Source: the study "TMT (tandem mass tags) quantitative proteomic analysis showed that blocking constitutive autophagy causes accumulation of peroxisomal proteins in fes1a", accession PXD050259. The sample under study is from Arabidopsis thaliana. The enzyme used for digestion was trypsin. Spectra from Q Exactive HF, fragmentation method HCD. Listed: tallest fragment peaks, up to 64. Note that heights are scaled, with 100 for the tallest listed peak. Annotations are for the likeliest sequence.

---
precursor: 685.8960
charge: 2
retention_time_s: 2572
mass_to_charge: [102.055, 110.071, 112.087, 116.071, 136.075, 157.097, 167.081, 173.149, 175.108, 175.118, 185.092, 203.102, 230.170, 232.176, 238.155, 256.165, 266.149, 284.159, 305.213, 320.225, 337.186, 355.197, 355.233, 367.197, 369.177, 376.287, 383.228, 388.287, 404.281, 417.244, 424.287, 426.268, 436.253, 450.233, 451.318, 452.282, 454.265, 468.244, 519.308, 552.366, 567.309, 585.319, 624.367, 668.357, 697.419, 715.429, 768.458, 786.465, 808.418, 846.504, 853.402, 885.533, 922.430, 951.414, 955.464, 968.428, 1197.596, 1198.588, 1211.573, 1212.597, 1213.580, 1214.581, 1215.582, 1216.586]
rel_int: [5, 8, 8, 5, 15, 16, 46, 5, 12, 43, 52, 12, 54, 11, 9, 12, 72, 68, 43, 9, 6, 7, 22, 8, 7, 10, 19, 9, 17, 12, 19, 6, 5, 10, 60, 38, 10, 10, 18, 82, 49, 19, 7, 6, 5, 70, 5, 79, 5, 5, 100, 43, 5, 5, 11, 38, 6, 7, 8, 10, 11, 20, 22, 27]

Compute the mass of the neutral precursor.
1369.777 Da, which is the difference m/z − 1.00728 multiplied by 2.

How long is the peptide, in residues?
10 residues.

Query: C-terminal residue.
Lysine, K.

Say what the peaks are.
451.318 [y1 +K[TMTpro]]; 552.366 [y2 +T]; 715.429 [y3 +Y]; 786.465 [y4 +A]; 885.533 [y5 +V]; 203.102 [b2 +TT]; 585.319 [b6]; 697.419 [y3-H2O]; 768.458 [y4-H2O]; 185.092 [b2-H2O]; 369.177 [b4-H2O]; 468.244 [b5-H2O]; 567.309 [b6-H2O]; 175.108 [a2]; 266.149 [int PSV-H2O]; 284.159 [int PSV]; 383.228 [int PSVV]; 454.265 [int PSVVA]; 136.075 [imm. Y]; 305.213 [intact tag]

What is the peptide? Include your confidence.
1. TTPSVVAYTK[TMTpro] (prob. 99%)

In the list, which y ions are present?
y1, y2, y3, y4 and y5.

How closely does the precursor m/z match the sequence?
With a calculated m/z of 685.8962, the error comes to -0.2 ppm.

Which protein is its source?
Heat shock 70 kDa protein 7, chloroplastic (HSP70-7, Q9LTX9), residues 111 to 120 (not unique: other genes encoding it, 4).

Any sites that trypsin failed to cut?
Missed cleavages: none.